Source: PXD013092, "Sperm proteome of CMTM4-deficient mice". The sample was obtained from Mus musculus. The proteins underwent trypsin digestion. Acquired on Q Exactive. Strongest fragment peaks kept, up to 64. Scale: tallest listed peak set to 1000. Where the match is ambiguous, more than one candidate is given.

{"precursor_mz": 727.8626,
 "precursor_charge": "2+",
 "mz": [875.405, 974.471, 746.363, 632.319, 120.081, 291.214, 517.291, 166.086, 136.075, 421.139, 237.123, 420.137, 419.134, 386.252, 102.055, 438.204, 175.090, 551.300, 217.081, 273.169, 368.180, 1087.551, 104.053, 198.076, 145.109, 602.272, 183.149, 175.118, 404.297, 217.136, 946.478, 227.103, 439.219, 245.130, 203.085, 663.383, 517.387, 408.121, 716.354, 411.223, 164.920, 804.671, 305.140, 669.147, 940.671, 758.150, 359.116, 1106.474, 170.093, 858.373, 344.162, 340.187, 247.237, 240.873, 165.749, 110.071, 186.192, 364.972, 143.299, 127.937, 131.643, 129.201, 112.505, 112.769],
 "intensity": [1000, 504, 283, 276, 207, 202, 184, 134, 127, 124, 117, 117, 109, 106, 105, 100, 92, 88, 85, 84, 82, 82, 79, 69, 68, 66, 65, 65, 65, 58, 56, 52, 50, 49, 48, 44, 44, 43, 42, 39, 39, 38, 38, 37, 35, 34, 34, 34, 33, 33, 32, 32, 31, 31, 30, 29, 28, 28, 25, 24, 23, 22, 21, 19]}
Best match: (itraq4)-QLMDNEVLMAF
ID confidence: high
Modified residues: an iTRAQ 4-plex tag on the N-terminus; Calculated monoisotopic mass: 1453.7067 Da; Matched intensity: 60%; Bonds covered: 10 of 10; Protein match: Microsomal glutathione S-transferase 1 (Mgst1, Q91VS7); Protein positions: 6-16; Species: Mus musculus; Peptide ends: one end was not made by the enzyme; Order not fixed by the main ion series: none
Identified fragments:
- b6, 875.405
- b7, 974.471
- b5, 746.363
- b4, 632.319
- imm(F), 120.081
- b3, 517.291
- y1, 166.086
- y2, 237.123
- b2, 386.252
- imm(E), 102.055
- internal MA-CO, 175.090
- b1, 273.169
- b8, 1087.551
- imm(M), 104.053
- cleaved tag, 145.109
- internal LM-CO, 217.136
- a7, 946.478
- internal LM, 245.130
- internal MA, 203.085
- b6-NH3, 858.373